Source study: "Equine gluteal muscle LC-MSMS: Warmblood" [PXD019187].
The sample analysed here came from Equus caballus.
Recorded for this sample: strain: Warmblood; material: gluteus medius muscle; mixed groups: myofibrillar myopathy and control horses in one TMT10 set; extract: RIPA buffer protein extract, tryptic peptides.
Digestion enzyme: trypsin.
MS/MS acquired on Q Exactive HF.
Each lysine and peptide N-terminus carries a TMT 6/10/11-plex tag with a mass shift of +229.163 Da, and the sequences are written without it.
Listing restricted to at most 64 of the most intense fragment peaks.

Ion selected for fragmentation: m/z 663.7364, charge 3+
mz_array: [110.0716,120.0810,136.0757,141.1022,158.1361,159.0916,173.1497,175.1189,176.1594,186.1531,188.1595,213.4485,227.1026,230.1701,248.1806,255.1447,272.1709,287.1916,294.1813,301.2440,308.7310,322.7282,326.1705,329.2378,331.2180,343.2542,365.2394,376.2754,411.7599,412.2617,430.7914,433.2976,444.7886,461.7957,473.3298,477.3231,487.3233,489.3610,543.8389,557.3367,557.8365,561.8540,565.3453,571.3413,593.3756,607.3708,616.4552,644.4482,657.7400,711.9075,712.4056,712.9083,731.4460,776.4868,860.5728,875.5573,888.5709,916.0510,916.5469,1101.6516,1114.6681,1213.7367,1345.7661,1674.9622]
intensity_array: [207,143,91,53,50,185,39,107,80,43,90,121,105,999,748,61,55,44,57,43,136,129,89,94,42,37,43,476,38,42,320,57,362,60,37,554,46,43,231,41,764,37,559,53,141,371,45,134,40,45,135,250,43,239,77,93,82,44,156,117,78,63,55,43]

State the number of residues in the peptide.
Residue count: 11.

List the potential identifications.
{"GKPFPEVLWTK": "firm, 99%"}

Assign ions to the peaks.
230.1701: whole tag, 557.8365: b(6)^2, 477.3231: y(2), 376.2754: y(1), 607.3708: b(7)^2, 444.7886: b(4)^2, 776.4868: y(4), 159.0916: Imm-W, 120.0810: Imm-F, 644.4482: b(2), 322.7282: b(2)^2, 1101.6516: y(7), 227.1026: int PE, 875.5573: y(5), 326.1705: int PEV, 888.5709: b(4), 1114.6681: b(6), 860.5728: a(4), 1213.7367: b(7), 1345.7661: y(9), 616.4552: a(2), 287.1916: b(1), 657.7400: precursor-18^3

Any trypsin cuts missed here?
No.

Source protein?
Titin (TTN, A0A5F5PKC5), residues 19117 to 19127.